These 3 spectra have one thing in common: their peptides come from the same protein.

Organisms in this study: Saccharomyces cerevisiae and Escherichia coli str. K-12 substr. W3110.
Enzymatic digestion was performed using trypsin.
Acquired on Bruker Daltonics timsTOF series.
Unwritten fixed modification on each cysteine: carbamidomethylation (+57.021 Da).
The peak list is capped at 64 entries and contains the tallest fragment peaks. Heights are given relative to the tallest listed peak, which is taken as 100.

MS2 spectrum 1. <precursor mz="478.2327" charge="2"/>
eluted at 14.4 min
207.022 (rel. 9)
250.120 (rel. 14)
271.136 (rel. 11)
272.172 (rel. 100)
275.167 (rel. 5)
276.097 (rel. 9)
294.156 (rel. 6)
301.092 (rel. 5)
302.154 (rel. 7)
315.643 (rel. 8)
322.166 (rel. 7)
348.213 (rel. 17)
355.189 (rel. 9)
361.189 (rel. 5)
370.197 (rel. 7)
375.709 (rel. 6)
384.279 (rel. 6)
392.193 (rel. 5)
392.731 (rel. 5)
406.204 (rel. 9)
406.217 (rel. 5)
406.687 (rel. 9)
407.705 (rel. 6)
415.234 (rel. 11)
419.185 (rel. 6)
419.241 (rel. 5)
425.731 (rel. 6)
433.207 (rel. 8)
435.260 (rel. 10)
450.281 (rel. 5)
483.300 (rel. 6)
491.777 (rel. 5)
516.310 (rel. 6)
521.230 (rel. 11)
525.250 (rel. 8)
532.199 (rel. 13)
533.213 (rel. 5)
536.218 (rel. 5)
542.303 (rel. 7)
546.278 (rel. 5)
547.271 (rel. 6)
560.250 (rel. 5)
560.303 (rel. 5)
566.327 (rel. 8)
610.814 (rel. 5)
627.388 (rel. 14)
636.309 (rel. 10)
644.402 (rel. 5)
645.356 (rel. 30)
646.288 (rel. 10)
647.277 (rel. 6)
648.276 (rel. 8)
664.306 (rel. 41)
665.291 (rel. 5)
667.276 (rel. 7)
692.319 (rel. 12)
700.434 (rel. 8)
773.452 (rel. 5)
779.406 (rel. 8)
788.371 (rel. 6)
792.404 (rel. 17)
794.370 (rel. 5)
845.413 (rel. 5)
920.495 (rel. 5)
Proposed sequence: YKNYDPR [strong]
Fragment matches:
- y2+, 272.172
- y5+, 664.306
- y6+, 792.404
- b3+, 406.204
- y5-H2O+, 646.288
- y5-NH3+, 647.277
- b5-NH3+, 667.276

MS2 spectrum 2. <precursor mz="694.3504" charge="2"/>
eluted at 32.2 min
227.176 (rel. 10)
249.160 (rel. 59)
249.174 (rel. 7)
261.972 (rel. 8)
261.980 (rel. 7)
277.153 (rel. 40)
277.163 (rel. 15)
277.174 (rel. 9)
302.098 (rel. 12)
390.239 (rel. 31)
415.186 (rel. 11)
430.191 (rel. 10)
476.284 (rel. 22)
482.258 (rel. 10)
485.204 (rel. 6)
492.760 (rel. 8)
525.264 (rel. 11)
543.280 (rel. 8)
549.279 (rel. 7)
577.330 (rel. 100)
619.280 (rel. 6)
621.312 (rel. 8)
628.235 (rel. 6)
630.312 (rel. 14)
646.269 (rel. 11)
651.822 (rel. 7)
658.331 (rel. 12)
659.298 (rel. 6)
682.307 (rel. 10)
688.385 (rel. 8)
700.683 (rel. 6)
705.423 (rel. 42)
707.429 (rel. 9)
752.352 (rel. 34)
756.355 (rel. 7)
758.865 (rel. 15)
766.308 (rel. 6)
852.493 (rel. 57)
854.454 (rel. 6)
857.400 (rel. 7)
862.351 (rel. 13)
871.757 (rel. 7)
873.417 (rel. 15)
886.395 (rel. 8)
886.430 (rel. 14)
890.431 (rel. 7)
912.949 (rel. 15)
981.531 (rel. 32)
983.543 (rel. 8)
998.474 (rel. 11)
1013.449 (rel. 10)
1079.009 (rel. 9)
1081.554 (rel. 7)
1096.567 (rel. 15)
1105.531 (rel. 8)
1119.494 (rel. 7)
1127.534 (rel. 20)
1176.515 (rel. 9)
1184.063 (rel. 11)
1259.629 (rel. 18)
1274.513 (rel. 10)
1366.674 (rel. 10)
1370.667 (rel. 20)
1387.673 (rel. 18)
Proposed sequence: QYDEFKTTVTR [strong]
Fragment matches:
- y4+, 476.284
- y5+, 577.330
- y6+, 705.423
- y7+, 852.493
- y8+, 981.531
- y9+, 1096.567
- y10+, 1259.629
- y10++, 630.312
- b8+, 1013.449
- y6-NH3+, 688.385
- y8-H2O++, 482.258
- y10-H2O++, 621.312

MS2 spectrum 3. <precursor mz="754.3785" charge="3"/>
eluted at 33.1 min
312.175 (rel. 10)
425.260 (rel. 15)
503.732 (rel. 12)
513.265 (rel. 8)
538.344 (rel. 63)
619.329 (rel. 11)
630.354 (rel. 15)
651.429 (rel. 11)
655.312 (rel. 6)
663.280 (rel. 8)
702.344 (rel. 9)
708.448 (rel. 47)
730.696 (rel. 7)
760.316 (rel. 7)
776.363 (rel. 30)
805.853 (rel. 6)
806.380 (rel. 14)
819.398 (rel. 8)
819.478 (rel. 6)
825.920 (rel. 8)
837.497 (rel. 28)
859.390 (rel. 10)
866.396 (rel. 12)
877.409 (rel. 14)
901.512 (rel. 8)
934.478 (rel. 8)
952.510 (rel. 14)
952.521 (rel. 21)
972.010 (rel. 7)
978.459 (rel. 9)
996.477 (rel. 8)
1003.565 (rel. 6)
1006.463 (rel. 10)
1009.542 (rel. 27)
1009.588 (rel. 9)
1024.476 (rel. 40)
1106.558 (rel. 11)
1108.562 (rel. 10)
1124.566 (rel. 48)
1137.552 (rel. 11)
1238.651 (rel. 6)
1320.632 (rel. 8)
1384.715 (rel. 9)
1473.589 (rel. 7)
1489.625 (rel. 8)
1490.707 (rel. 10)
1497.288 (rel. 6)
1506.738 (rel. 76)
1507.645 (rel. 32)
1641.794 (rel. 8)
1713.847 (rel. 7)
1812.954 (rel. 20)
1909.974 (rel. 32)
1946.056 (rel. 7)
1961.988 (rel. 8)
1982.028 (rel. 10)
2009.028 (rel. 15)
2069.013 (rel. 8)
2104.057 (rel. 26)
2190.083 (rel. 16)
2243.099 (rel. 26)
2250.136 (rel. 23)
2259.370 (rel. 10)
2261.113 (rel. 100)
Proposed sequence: ASCESKITFIDGDEGILLHR [very strong]
Fragment matches:
- y2+, 312.175
- y3+, 425.260
- y4+, 538.344
- y5+, 651.429
- y6+, 708.448
- y7+, 837.497
- y8+, 952.521
- y9+, 1009.542
- y10+, 1124.566
- y11++, 619.329
- y12+, 1384.715
- y17++, 972.010
- y19+, 2190.083
- y19+++, 730.696
- b6+, 663.280
- b7+, 776.363
- b8+, 877.409
- b9+, 1024.476
- b10+, 1137.552
- b12++, 655.312
- b15++, 805.853
- y7-H2O+, 819.478
- y10-H2O+, 1106.558
- b8-H2O+, 859.390
- b9-H2O+, 1006.463
- b9-H2O++, 503.732
- b19-H2O+, 2069.013
- a9+, 996.477
- parent+, 2261.113

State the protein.
Citrate synthase (gltA, P0ABH7, Escherichia coli).

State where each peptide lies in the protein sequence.
ASCESKITFIDGDEGILLHR (51-70), QYDEFKTTVTR (100-110), YKNYDPR (309-315).

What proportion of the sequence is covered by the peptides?
They cover 9% of the protein, 38 of its 427 residues.